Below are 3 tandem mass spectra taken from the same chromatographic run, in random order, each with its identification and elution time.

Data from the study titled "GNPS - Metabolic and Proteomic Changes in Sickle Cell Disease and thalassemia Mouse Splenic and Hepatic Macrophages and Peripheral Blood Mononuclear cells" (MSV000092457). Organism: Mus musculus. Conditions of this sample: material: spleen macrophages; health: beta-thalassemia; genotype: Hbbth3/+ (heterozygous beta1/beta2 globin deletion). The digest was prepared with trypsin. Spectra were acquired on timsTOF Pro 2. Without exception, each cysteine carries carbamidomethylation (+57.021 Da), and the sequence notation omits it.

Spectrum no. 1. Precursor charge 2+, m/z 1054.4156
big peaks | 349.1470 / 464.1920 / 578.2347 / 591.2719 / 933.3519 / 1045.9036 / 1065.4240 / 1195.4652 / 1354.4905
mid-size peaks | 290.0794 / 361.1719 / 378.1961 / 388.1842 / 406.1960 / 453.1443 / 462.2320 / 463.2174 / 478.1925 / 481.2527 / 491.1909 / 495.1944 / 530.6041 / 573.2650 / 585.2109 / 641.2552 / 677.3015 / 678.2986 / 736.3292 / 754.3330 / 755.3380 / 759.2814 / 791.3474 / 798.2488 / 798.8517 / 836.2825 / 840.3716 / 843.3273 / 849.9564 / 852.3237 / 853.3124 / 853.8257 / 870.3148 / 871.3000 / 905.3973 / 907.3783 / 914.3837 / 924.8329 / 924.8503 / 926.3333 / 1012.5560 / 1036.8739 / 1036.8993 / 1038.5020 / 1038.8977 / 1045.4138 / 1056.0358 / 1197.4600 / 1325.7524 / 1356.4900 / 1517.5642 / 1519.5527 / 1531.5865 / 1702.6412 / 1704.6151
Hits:
1. EIYGQYCECNNVNCER	0.99
Marked peaks: y3 = 464.1920 | y4 = 578.2347 | y5 = 677.3015 | y6 = 791.3474 | y7 = 905.3973 | y8 = 1065.4240 | y10 = 1354.4905 | y11 = 1517.5642 | y11(2+) = 759.2814 | y13 = 1702.6412 | y14(2+) = 933.3519 | b3 = 406.1960 | b4 = 463.2174 | b5 = 591.2719 | b6 = 754.3330 | b7 = 914.3837 | y14-NH3(2+) = 924.8329 | b3-H2O = 388.1842 | b5-H2O = 573.2650 | b6-H2O = 736.3292 | a3 = 378.1961 | precursor-H2O(2+) = 1045.4138 | precursor-NH3(2+) = 1045.9036 | int. CE = 290.0794 | int. YCE = 453.1443 | int. IYGQ = 462.2320
Eluted at 17.5 min

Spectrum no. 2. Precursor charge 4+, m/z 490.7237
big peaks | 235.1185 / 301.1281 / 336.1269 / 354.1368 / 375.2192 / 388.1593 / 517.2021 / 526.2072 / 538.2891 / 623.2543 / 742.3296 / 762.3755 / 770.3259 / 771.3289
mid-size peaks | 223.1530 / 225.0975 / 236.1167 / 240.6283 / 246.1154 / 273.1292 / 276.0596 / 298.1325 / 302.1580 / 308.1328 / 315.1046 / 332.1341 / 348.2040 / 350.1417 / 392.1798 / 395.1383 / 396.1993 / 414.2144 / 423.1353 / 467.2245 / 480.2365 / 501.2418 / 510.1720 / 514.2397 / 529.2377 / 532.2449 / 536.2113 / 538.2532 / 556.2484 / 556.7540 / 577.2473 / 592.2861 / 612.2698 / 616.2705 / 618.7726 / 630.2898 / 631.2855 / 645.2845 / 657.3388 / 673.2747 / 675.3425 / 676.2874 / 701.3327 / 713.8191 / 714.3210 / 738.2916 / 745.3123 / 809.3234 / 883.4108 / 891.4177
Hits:
1. ADPHLCDFLESHYLDK	0.99
Marked peaks: y3 = 375.2192 | y4 = 538.2891 | y5 = 675.3425 | y6 = 762.3755 | y7 = 891.4177 | y11(2+) = 713.8191 | y15(3+) = 630.2898 | b7 = 809.3234 | y5-H2O = 657.3388 | b6-H2O = 676.2874 | int. PHL = 348.2040 | int. SHY = 388.1593 | int. YLD = 392.1798 | int. HYL = 414.2144 | int. CDF = 423.1353 | int. LESH = 467.2245 | int. SHYL = 501.2418 | int. ESHY = 517.2021 | int. HLCD = 526.2072 | int. HYLD = 529.2377 | int. PHLCDF = 770.3259 | y11(2+) M+1 = 714.3210
Eluted at 30.3 min

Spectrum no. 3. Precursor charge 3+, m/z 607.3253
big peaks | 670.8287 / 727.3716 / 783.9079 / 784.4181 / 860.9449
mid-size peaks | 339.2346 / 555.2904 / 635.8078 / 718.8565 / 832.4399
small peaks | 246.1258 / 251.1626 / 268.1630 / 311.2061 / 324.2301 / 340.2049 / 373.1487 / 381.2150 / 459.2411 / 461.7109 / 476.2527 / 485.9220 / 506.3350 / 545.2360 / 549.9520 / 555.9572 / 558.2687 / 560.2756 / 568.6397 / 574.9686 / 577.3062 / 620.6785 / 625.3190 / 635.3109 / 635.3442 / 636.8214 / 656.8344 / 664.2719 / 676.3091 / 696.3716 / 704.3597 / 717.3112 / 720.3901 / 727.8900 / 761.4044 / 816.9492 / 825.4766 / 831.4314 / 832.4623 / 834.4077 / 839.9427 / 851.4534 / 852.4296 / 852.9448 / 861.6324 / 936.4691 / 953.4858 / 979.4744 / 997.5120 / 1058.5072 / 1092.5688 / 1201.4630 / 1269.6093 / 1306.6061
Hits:
1. VGPLLACLFENQFRR	0.99
Marked peaks: y5 = 720.3901 | y8(2+) = 555.2904 | y9 = 1269.6093 | y9(2+) = 635.3109 | y10(2+) = 670.8287 | y11(2+) = 727.3716 | y12(2+) = 783.9079 | y13(2+) = 832.4399 | y14(2+) = 860.9449 | y6-H2O = 831.4314 | y7-NH3 = 979.4744 | y8-NH3 = 1092.5688 | y11-NH3(2+) = 718.8565 | y14-NH3(2+) = 852.4296 | int. GPL = 268.1630 | int. PLL = 324.2301
Eluted at 41.4 min